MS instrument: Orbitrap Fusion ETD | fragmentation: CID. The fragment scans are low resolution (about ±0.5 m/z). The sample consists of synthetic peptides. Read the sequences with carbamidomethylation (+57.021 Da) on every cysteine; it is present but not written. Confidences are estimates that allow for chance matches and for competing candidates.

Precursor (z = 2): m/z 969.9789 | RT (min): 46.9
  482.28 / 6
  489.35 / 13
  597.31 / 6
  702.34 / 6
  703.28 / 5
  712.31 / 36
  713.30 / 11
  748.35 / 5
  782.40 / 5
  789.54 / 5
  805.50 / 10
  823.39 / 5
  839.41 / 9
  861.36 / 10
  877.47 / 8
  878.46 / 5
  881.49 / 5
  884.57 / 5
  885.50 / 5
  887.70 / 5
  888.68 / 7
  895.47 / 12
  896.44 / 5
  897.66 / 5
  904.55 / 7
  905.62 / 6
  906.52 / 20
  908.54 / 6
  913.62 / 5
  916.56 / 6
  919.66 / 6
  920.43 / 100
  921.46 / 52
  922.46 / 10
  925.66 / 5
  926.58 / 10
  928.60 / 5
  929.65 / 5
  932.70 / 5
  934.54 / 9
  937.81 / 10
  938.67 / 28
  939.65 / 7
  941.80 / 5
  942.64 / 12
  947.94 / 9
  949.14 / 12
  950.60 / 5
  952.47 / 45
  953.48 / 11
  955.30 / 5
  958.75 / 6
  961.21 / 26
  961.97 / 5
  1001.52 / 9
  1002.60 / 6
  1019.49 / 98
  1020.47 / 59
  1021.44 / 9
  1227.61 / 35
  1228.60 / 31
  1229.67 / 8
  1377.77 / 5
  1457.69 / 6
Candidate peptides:
* APDVVDDPPLPLM(ox)SQESL: 0.90
Modified residues: oxidation on M13; Chemical formula: C84H135N19O31S; Calculated monoisotopic mass: 1937.9292 Da; Error: +7.2 ppm; Intensity explained: 57%; Measured neutral mass: 1937.943 Da
What each peak is: 482.28 b5; 597.31 b6; 712.31 b7; 713.30 b7 isotope; 823.39 y7; 906.52 b9; 920.43 y8; 921.46 y8 isotope; 961.21 parent-H2O²⁺; 1001.52 b10-H2O; 1002.60 b10-H2O isotope; 1019.49 b10; 1020.47 b10 isotope; 1227.61 y11; 1228.60 y11 isotope; 1229.67 b12; 1457.69 y13